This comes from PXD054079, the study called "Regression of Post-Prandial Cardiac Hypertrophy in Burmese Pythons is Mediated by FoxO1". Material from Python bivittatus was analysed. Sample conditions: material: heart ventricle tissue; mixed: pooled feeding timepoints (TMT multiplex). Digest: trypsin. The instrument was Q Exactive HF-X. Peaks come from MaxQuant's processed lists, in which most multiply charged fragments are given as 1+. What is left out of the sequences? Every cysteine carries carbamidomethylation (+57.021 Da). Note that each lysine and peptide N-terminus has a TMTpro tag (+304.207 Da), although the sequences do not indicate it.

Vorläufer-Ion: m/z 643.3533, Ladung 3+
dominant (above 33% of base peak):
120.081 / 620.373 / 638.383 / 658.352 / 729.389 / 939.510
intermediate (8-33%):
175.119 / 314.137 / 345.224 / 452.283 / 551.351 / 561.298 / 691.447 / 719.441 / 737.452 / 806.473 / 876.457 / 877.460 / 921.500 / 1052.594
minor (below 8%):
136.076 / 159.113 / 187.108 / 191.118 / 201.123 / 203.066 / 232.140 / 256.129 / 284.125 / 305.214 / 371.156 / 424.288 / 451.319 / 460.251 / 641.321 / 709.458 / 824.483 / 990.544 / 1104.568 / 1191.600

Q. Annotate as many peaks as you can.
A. imm. F at 120.081; int(VS-CO) at 159.113; y1 at 175.119; int(VS) at 187.108; int(SD) at 203.066; y2 at 232.140; cleaved tag at 305.214; int(PTD) at 314.137; y3 at 345.224; a1 at 424.288; b1 at 452.283; y4 at 460.251; b2 at 551.351; y5 at 561.298; b3-H2O at 620.373; b3 at 638.383; y6-NH3 at 641.321; y6 at 658.352; a4 at 709.458; b4-H2O at 719.441; y7 at 729.389; b4 at 737.452; b5-H2O at 806.473; b5 at 824.483; y8 at 876.457; b6-H2O at 921.500; b6 at 939.510; b7 at 1052.594; y10 at 1104.568; y11 at 1191.600

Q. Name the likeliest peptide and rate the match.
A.
1) FVSVSDLFAPTDLGR, near certain